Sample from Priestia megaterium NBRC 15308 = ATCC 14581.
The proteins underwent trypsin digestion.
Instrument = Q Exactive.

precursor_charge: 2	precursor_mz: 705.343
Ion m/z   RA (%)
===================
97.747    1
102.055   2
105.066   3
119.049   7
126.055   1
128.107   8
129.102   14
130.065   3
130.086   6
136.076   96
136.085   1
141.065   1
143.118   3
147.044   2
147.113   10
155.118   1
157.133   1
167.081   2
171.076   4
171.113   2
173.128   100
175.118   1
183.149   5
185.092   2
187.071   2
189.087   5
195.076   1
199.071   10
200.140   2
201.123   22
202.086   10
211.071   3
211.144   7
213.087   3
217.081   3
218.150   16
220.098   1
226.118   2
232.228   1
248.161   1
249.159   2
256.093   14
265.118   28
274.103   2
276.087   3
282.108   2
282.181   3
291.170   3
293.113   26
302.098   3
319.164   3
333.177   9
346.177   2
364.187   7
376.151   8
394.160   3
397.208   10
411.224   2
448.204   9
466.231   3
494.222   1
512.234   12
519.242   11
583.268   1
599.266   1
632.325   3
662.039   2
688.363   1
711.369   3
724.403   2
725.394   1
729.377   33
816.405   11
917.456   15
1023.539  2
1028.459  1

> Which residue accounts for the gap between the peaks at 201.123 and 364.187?
Between the peaks lies a gap of 163.064, matching tyrosine (Y), for which the residue mass is 163.063.

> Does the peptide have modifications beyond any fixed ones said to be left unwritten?
No, there is none to report.

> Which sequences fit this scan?
SIYETSPLADDAK (99%)

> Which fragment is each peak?
102.055 Imm-E; 129.102 y1-H2O; 130.086 y1-NH3; 136.076 Imm-Y; 147.113 y1; 167.081 int. SP-H2O; 171.076 int. TS-H2O; 173.128 a2; 183.149 int. PL-CO; 185.092 int. SP; 187.071 int. AD; 189.087 int. TS; 200.140 y2-H2O; 201.123 b2; 211.144 int. PL; 218.150 y2; 265.118 int. YE-CO; 282.181 int. PLA; 293.113 int. YE; 302.098 int. ADD; 333.177 y3; 346.177 b3-H2O; 364.187 b3; 376.151 int. YET-H2O; 394.160 int. YET; 397.208 int. PLAD; 448.204 y4; 512.234 int. PLADD; 519.242 y5; 583.268 int. PLADDA; 632.325 y6; 711.369 y7-H2O; 729.377 y7; 816.405 y8; 917.456 y9

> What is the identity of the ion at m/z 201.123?
You are looking at b2 at m/z 201.123, which corresponds to the first 2 residues (SI), charge 1+.

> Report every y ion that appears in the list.
y1, y2, y3, y4, y5, y6, y7, y8 and y9.

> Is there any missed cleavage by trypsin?
No missed sites.

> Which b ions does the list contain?
b2 and b3.